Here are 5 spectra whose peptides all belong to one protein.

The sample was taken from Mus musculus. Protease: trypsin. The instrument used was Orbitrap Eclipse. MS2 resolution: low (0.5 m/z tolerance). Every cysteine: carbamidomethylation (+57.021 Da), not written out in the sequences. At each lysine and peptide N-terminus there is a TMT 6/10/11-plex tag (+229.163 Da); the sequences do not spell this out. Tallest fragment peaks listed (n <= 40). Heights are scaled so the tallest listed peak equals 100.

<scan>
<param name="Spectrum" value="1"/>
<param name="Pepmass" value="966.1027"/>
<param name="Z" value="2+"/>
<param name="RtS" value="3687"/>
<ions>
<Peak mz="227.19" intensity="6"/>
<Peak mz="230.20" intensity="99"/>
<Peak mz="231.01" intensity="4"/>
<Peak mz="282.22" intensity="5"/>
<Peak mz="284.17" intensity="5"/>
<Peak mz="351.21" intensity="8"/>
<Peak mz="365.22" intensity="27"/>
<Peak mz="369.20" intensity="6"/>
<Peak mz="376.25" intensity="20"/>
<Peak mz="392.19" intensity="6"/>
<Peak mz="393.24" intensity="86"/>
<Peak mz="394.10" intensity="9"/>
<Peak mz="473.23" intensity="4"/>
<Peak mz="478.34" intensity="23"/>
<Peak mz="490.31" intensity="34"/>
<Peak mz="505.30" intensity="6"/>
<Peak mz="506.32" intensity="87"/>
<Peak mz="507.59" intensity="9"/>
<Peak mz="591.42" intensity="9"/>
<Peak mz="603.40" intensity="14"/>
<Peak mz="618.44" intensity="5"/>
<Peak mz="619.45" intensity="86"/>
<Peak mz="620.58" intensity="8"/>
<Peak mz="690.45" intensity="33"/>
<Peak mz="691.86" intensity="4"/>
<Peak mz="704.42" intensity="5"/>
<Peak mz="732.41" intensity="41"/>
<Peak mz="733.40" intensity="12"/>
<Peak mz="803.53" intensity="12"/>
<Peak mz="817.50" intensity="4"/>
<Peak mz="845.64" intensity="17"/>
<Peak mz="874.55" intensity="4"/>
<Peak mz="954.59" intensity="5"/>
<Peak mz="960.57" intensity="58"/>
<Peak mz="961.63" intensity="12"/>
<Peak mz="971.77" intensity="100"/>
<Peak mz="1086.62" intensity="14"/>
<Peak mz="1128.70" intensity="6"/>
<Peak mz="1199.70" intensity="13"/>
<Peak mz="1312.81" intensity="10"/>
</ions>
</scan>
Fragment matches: 365.22 (a1) | 376.25 (y1) | 393.24 (b1) | 394.10 (b1 isotope) | 473.23 (y2-NH3) | 478.34 (a2) | 490.31 (y2) | 506.32 (b2) | 591.42 (a3) | 603.40 (y3) | 619.45 (b3) | 620.58 (b3 isotope) | 690.45 (y4) | 732.41 (b4) | 733.40 (b4 isotope) | 803.53 (y5) | 817.50 (a5) | 845.64 (b5) | 874.55 (y6) | 954.59 (y7-NH3) | 960.57 (b6) | 961.63 (b6 isotope) | 971.77 (y7) | 1086.62 (y8) | 1128.70 (b8) | 1199.70 (y9) | 1312.81 (y10)
Best match: YIIILDPAISINK
Posterior probability: 99%

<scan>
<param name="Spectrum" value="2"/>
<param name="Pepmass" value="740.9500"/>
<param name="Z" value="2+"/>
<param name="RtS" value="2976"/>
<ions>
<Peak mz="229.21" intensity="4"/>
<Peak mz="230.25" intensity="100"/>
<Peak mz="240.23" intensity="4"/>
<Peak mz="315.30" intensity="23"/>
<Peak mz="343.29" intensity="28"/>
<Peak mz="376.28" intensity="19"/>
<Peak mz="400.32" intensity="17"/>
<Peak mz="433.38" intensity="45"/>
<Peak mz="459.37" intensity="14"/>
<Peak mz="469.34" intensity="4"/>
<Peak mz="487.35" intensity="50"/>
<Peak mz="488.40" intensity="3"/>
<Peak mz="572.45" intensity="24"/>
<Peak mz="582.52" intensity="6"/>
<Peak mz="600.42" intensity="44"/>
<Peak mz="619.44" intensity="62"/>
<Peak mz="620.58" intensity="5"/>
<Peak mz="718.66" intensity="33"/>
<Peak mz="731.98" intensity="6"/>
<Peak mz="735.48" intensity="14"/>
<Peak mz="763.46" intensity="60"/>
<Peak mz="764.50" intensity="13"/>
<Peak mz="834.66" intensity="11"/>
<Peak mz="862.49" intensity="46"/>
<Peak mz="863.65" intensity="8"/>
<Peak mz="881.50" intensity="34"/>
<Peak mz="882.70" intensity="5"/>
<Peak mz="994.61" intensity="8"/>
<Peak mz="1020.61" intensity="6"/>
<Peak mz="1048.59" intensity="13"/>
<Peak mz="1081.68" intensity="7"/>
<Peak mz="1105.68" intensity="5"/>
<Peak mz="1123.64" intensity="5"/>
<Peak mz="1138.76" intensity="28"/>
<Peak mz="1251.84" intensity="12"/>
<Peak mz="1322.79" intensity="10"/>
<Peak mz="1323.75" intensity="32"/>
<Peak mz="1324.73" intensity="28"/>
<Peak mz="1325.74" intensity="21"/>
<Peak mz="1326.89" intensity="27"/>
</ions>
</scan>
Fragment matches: 315.30 (a1) | 343.29 (b1) | 376.28 (y1) | 400.32 (b2) | 433.38 (y2) | 459.37 (a3) | 469.34 (b3-H2O) | 487.35 (b3) | 488.40 (b3 isotope) | 572.45 (a4) | 582.52 (b4-H2O) | 600.42 (b4) | 619.44 (y3) | 620.58 (y3 isotope) | 718.66 (y4) | 731.98 (precursor-H2O++) | 735.48 (a5) | 763.46 (b5) | 764.50 (b5 isotope) | 834.66 (a6) | 862.49 (b6) | 863.65 (b6 isotope) | 881.50 (y5) | 882.70 (y5 isotope) | 994.61 (y6) | 1020.61 (a7) | 1048.59 (b7) | 1081.68 (y7) | 1105.68 (b8) | 1138.76 (y8)
Best match: LGSIYVWGK
Posterior probability: 99%

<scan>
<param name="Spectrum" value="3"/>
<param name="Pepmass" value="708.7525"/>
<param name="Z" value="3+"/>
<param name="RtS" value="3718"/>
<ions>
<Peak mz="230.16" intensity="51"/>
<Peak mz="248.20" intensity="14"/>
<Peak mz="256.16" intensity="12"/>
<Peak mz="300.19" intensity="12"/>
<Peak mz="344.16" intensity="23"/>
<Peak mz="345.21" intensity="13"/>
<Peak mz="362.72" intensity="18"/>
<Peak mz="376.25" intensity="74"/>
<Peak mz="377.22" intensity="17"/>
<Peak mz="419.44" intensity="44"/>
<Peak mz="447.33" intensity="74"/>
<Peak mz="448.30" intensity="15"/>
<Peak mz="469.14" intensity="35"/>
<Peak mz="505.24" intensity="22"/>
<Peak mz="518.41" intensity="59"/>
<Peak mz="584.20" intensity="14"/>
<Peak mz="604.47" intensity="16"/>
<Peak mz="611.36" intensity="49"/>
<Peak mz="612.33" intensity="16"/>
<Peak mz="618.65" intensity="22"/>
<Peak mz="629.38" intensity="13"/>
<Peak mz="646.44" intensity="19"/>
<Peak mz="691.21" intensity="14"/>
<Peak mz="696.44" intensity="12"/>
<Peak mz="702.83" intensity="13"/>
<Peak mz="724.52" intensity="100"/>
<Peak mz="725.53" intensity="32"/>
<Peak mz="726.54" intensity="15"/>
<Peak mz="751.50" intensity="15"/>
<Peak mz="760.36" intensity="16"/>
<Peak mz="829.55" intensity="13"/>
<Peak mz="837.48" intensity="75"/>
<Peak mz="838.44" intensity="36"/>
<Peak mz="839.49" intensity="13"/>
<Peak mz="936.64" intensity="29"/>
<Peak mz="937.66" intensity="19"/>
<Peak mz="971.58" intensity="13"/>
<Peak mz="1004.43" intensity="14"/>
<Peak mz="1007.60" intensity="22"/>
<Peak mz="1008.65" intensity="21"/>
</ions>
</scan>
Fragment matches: 344.16 (b1) | 362.72 (b5++) | 376.25 (y1) | 377.22 (y1 isotope) | 419.44 (b6++) | 447.33 (y2) | 448.30 (y2 isotope) | 518.41 (y3) | 611.36 (b4) | 612.33 (b4 isotope) | 618.65 (b10++) | 629.38 (y4-NH3) | 646.44 (y4) | 696.44 (a5) | 702.83 (precursor-H2O+++) | 724.52 (b5) | 725.53 (b5 isotope) | 760.36 (y5) | 837.48 (b6) | 838.44 (b6 isotope) | 936.64 (b7) | 937.66 (b7 isotope) | 1004.43 (y7) | 1007.60 (b8)
Best match: NPLGLIVALDENQAAK
Posterior probability: 99%

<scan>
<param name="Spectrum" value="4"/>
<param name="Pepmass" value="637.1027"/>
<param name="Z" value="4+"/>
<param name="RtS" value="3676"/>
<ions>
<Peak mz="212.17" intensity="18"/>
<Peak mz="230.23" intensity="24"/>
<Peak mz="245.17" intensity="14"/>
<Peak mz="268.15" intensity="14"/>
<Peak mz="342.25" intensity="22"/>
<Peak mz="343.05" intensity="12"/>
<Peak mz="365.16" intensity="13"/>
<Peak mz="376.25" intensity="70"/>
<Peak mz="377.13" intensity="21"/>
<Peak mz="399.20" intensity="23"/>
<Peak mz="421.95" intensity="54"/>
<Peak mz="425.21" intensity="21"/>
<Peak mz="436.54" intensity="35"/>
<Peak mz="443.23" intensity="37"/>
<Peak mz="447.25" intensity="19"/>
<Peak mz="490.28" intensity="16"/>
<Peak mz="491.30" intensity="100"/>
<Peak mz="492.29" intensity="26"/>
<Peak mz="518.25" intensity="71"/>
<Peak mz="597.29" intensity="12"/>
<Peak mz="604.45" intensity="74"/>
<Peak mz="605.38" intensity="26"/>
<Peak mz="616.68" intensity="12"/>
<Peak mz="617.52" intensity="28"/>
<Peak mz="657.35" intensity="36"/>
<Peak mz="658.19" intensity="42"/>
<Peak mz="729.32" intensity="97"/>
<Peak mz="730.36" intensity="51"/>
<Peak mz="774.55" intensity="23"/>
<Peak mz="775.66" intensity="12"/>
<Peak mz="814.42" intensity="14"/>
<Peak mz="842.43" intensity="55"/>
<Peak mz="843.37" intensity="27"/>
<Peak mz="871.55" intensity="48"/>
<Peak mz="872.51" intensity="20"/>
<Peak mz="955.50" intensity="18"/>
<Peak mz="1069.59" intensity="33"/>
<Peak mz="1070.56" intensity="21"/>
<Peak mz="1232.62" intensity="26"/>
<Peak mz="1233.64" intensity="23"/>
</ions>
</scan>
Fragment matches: 365.16 (b5++) | 376.25 (y1) | 377.13 (y1 isotope) | 421.95 (b6++) | 436.54 (y6++) | 447.25 (b2) | 490.28 (a3) | 491.30 (y2) | 492.29 (y2 isotope) | 518.25 (b3) | 597.29 (b4-H2O) | 604.45 (y3) | 605.38 (y3 isotope) | 616.68 (b9++) | 657.35 (y10++) | 729.32 (b5) | 730.36 (b5 isotope) | 774.55 (y5) | 775.66 (y5 isotope) | 814.42 (a6) | 842.43 (b6) | 843.37 (b6 isotope) | 871.55 (y6) | 872.51 (y6 isotope) | 955.50 (b7) | 1069.59 (b8) | 1070.56 (b8 isotope) | 1232.62 (b9) | 1233.64 (b9 isotope)
Best match: GCAPNLLNYPPFTPGILDK
Posterior probability: 99%

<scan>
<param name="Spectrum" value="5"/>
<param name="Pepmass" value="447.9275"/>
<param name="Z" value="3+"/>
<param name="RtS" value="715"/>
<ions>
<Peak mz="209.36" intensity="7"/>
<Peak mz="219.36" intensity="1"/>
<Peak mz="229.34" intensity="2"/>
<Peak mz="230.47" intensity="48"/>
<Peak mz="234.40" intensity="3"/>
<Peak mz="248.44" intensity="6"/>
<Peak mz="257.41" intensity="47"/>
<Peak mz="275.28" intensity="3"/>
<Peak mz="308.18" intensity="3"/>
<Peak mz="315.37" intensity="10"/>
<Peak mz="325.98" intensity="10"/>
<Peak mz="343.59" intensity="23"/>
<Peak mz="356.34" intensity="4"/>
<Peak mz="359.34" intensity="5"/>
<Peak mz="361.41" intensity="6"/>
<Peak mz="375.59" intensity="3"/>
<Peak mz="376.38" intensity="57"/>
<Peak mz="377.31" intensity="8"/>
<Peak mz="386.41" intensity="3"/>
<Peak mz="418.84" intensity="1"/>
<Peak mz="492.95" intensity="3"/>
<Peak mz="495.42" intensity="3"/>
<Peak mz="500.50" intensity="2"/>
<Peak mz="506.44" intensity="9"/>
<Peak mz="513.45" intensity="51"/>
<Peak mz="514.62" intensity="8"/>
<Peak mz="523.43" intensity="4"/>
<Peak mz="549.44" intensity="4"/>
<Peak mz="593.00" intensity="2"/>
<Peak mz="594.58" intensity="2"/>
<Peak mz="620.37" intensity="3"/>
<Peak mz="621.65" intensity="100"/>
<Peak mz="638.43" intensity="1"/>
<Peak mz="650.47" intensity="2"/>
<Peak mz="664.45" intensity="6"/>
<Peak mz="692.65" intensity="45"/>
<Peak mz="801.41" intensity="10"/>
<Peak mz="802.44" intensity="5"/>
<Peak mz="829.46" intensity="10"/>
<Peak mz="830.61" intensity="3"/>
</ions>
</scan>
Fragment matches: 257.41 (y2++) | 315.37 (a1) | 325.98 (y3++) | 343.59 (b1) | 359.34 (y1-NH3) | 361.41 (y4++) | 376.38 (y1) | 377.31 (y1 isotope) | 495.42 (y2-H2O) | 500.50 (y6++) | 506.44 (b2) | 513.45 (y2) | 514.62 (y2 isotope) | 621.65 (b3) | 650.47 (y3) | 692.65 (b4) | 829.46 (b5) | 830.61 (b5 isotope)
Best match: IYDAHHK
Posterior probability: 99%

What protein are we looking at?
Sucrase-isomaltase, intestinal (Sis, F8VQM5).